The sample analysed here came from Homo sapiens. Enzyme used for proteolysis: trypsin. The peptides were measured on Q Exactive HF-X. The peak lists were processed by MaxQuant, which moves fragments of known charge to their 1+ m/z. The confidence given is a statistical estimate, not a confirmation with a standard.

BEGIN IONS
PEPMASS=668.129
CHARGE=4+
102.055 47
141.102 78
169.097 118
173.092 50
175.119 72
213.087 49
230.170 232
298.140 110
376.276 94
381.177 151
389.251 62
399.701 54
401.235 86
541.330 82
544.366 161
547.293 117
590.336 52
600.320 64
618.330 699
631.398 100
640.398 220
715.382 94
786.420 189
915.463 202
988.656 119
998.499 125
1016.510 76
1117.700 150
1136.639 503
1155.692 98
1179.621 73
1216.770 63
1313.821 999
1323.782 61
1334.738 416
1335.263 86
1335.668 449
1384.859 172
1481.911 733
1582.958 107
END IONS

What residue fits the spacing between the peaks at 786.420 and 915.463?
That is a gap of 129.043, so it matches glutamate (E) (residue mass 129.043).

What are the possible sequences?
[+229.1629]-SETAPAETATPAPVEK[+229.1629]SPAK[+229.1629] (prob. 99%)

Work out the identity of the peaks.
1313.821 is y8; 1481.911 is y10; 618.330 is b4; 230.170 is cleaved tag; 915.463 is b7; 786.420 is b6; 1384.859 is y9; 544.366 is y3; 1117.700 is y6; 998.499 is b8-H2O; 988.656 is y5; 169.097 is int AP; 547.293 is b3; 298.140 is int PAE; 1582.958 is y11; 631.398 is y4; 376.276 is y1; 715.382 is b5; 141.102 is int AP-CO; 1016.510 is b8; 600.320 is b4-H2O; 1216.770 is y7; 590.336 is a4; 173.092 is int TA; 102.055 is Imm-E

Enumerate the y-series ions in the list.
y1, y3, y4, y5, y6, y7, y8, y9, y10 and y11.

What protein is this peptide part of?
Histone H1.5 (H1-5, P16401), residues 2 to 21.